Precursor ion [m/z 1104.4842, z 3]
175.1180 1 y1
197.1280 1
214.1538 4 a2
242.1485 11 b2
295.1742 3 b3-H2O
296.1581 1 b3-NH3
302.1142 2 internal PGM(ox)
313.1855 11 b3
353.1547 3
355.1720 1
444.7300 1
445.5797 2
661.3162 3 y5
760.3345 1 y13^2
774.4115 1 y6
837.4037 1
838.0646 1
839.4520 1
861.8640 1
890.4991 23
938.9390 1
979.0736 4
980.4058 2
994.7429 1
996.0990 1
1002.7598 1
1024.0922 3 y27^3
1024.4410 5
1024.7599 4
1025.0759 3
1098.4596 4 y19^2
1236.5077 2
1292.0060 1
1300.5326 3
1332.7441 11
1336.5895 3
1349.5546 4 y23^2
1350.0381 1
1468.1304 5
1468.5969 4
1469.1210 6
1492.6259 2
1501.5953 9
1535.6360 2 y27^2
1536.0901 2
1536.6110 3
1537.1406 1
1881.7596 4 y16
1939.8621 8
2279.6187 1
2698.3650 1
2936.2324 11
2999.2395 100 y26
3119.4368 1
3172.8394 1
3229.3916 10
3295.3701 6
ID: QLAPGM(ox)VQQM(ox)QSVC(cam)SDC(cam)NGEGEVINEKDR (0.90)
Modifications: oxidation on M6, oxidation on M10, carbamidomethylation on C14 and carbamidomethylation on C17
Chemical formula: C130H215N41O52S4
Calculated monoisotopic mass: 3310.4323 Da
Precursor error: -0.4 ppm
Backbone bonds with an ion: 9 of 28
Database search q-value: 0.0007
Observed mass: 3310.431 Da

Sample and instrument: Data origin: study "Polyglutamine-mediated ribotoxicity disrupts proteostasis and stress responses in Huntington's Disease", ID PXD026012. Species in the dataset: Homo sapiens and Mus musculus. Experimental condition: method: HCD, Orbitrap MS/MS peak list (MaxQuant). Protein digestion was performed with trypsin. Peaks come from MaxQuant's processed lists, in which most multiply charged fragments are given as 1+.